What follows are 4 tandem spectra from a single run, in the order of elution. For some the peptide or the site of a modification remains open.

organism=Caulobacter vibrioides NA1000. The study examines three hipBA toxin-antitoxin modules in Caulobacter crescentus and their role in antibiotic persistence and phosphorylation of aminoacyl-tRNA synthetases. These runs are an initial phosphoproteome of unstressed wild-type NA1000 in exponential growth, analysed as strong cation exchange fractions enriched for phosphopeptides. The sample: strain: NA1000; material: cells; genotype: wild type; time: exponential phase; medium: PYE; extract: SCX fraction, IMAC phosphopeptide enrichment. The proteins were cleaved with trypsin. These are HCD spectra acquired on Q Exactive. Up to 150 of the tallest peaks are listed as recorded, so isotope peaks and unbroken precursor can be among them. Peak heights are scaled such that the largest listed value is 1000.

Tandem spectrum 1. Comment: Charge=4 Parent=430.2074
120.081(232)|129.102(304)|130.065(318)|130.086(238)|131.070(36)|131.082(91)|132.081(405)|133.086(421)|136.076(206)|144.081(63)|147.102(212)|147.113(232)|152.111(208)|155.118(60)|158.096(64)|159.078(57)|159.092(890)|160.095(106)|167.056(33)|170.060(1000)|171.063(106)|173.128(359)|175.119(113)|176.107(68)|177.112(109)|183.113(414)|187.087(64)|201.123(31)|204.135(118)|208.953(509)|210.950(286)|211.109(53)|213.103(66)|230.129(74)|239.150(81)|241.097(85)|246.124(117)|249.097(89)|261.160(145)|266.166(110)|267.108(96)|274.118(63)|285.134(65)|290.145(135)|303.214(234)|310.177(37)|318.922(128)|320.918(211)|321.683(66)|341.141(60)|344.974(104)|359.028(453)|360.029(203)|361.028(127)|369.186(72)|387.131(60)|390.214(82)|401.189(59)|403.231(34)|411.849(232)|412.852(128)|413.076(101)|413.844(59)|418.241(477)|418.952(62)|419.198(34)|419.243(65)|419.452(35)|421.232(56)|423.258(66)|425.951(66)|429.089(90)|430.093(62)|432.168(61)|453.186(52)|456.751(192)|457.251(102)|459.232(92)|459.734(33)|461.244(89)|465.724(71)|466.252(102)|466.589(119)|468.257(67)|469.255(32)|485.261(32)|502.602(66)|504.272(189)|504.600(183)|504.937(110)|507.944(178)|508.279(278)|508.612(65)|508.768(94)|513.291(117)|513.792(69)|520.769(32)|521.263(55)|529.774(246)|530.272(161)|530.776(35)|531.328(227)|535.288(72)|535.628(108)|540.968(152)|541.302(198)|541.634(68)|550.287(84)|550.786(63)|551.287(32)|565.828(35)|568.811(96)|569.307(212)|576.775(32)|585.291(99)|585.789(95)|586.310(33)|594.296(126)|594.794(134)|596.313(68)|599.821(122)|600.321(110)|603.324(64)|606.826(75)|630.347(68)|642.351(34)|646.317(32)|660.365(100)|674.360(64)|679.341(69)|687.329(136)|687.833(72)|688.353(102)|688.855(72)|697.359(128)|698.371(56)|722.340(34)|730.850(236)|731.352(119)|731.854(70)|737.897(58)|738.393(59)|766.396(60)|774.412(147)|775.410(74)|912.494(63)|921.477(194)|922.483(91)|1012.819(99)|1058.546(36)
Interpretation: WASWEHFNELDRK (confidence 0.99)
Peak identities:
120.081 → F immonium
129.102 → y1-H2O
130.086 → y1-NH3
147.113 → y1
152.111 → y2++
159.092 → W immonium
160.095 → W immonium M+1
230.129 → a2
266.166 → y4++
303.214 → y2
321.683 → y5-H2O++
418.241 → y3
419.243 → y3 M+1
425.951 → precursor-NH3++++
453.186 → int(WEH)
461.244 → y7++
520.769 → y8-H2O++
521.263 → y8-NH3++
529.774 → y8++
530.272 → y8++ M+1
530.776 → y8++ M+2
531.328 → y4
585.291 → y9-H2O++
585.789 → y9-H2O++ M+1
594.296 → y9++
594.794 → y9++ M+1
642.351 → y5-H2O
660.365 → y5
687.329 → y10++
687.833 → y10++ M+1
722.340 → y11-NH3++
730.850 → y11++
731.352 → y11++ M+1
731.854 → y11++ M+2
774.412 → y6
775.410 → y6 M+1
921.477 → y7
922.483 → y7 M+1
1058.546 → y8

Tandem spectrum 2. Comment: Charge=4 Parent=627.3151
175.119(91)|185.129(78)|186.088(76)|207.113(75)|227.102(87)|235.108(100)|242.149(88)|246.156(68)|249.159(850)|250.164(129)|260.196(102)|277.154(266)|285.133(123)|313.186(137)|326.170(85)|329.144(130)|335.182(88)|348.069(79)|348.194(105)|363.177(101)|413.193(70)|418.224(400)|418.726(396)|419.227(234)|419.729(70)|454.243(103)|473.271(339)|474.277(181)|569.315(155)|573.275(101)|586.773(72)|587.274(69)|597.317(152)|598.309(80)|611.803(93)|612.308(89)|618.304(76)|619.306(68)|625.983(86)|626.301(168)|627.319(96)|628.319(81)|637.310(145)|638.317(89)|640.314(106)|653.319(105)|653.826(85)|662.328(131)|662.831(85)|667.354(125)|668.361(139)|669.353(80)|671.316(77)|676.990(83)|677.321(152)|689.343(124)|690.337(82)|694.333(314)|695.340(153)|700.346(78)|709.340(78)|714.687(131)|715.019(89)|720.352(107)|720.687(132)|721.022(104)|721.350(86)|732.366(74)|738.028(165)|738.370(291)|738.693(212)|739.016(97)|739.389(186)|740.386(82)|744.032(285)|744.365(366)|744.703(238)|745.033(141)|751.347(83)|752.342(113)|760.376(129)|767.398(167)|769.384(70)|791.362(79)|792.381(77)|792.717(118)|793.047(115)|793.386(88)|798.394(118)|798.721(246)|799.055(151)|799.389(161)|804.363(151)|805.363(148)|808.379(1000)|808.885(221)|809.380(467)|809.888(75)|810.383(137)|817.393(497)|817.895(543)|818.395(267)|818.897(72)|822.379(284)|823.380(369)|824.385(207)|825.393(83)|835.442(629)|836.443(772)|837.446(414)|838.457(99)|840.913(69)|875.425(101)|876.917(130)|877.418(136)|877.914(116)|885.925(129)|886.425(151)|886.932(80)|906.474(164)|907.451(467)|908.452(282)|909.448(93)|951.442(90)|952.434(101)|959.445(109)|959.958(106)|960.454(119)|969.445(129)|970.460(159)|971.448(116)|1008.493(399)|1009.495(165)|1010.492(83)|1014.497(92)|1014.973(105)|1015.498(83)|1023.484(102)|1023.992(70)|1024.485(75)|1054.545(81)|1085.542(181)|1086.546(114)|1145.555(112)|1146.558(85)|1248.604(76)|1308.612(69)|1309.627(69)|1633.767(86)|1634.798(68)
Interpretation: IYALQFHPEVYHTVNGPAMYR (confidence 0.99)
Peak identities:
175.119 → y1
249.159 → a2
250.164 → a2 M+1
277.154 → b2
313.186 → int(ALQ)
326.170 → int(PEV)
348.194 → b3
413.193 → int(QFH)
573.275 → y10++
637.310 → y5
638.317 → y5 M+1
694.333 → y6
695.340 → y6 M+1
720.352 → y18+++
720.687 → y18+++ M+1
721.022 → y18+++ M+2
721.350 → y18+++ M+3
744.032 → y19+++
744.365 → y19+++ M+1
744.703 → y19+++ M+2
745.033 → y19+++ M+3
798.394 → y20+++
808.379 → y7
809.380 → y7 M+1
810.383 → y7 M+2
817.393 → y14++
817.895 → y14++ M+1
818.395 → y14++ M+2
818.897 → y14++ M+3
876.917 → y15-H2O++
877.418 → y15-H2O++ M+1
877.914 → y15-H2O++ M+2
885.925 → y15++
886.425 → y15++ M+1
886.932 → y15++ M+2
907.451 → y8
908.452 → y8 M+1
909.448 → y8 M+2
959.445 → y16++
1008.493 → y9
1009.495 → y9 M+1
1010.492 → y9 M+2
1014.973 → y17-NH3++
1023.484 → y17++
1023.992 → y17++ M+1
1024.485 → y17++ M+2
1145.555 → y10
1146.558 → y10 M+1
1308.612 → y11
1633.767 → y14

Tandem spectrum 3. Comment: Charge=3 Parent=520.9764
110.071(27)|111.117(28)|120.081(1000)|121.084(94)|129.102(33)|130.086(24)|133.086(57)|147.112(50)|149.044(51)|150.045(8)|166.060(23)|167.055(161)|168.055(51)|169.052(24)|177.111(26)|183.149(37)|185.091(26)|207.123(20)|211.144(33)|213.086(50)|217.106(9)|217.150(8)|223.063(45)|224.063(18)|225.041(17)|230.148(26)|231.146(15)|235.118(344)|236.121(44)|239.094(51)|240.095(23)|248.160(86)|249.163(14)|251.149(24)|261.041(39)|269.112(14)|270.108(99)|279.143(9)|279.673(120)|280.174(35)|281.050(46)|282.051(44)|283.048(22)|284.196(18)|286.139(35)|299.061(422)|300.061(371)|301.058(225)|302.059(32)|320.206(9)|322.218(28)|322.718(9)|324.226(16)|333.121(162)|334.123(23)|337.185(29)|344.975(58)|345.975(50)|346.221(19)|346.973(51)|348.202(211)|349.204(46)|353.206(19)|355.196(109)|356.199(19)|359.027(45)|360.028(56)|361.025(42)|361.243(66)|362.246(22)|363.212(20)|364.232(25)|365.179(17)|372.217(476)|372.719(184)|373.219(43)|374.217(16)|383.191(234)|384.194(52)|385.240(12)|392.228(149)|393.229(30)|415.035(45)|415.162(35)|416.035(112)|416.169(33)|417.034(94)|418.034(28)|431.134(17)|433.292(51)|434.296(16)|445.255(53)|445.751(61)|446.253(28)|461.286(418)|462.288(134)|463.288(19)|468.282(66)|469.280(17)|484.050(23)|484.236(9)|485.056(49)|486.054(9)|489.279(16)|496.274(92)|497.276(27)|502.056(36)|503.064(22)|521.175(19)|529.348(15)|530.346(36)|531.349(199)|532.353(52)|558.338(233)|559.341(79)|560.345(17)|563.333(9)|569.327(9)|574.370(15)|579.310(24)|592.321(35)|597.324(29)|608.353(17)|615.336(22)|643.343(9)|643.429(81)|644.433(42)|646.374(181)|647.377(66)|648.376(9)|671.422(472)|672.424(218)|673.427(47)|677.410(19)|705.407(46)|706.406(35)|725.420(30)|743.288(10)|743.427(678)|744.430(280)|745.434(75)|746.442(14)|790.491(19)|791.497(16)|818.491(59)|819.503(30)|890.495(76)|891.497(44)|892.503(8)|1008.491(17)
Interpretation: PHILPIFPDGLITK (confidence 0.90)
Peak identities:
110.071 → H immonium
120.081 → F immonium
121.084 → F immonium M+1
129.102 → y1-H2O
130.086 → y1-NH3
147.112 → y1
183.149 → int(LP-CO)
185.091 → int(PD-CO)
207.123 → a2
211.144 → int(LP)
213.086 → int(PD)
217.106 → b2-H2O
230.148 → y2-H2O
231.146 → b4++
235.118 → b2
236.121 → b2 M+1
248.160 → y2
249.163 → y2 M+1
251.149 → int(HI)
270.108 → int(PDG)
279.673 → b5++
280.174 → b5++ M+1
284.196 → int(GLI)
286.139 → int(DGL)
320.206 → a3
324.226 → int(ILP)
348.202 → b3
349.204 → b3 M+1
361.243 → y3
362.246 → y3 M+1
363.212 → y7-H2O++
364.232 → int(HIL)
372.217 → y7++
372.719 → y7++ M+1
373.219 → y7++ M+2
383.191 → int(PDGL)
384.194 → int(PDGL) M+1
433.292 → a4
434.296 → a4 M+1
445.751 → y8++
446.253 → y8++ M+1
461.286 → b4
462.288 → b4 M+1
463.288 → b4 M+2
496.274 → int(PDGLI)
497.276 → int(PDGLI) M+1
530.346 → a5
531.349 → y5
532.353 → y5 M+1
558.338 → b5
559.341 → b5 M+1
560.345 → b5 M+2
597.324 → int(PDGLIT)
643.429 → a6
644.433 → a6 M+1
646.374 → y6
647.377 → y6 M+1
648.376 → y6 M+2
671.422 → b6
672.424 → b6 M+1
673.427 → b6 M+2
725.420 → y7-H2O
743.427 → y7
744.430 → y7 M+1
745.434 → y7 M+2
746.442 → y7 M+3
790.491 → a7
791.497 → a7 M+1
818.491 → b7
890.495 → y8
891.497 → y8 M+1
892.503 → y8 M+2

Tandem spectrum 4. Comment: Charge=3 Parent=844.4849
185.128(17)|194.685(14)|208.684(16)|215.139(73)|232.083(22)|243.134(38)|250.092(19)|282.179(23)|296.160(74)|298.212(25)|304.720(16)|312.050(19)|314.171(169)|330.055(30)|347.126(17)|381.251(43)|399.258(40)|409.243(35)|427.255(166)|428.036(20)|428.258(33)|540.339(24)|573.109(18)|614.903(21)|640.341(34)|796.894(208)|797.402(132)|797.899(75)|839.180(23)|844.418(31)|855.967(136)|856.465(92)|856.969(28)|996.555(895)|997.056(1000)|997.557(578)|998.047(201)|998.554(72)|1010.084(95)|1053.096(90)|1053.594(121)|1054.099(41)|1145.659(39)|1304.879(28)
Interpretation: EIALLPALPEAARPAFAGIAGVVER (confidence 0.60)
Peak identities:
185.128 → int(IA)
215.139 → a2
243.134 → b2
282.179 → int(LPA)
296.160 → b3-H2O
298.212 → int(IAL)
314.171 → b3
399.258 → a4
409.243 → b4-H2O
427.255 → b4
428.258 → b4 M+1
540.339 → b5
855.967 → y17++
856.465 → y17++ M+1
856.969 → y17++ M+2
996.555 → y20++
997.056 → y20++ M+1
997.557 → y20++ M+2
1053.096 → y21++
1053.594 → y21++ M+1
1054.099 → y21++ M+2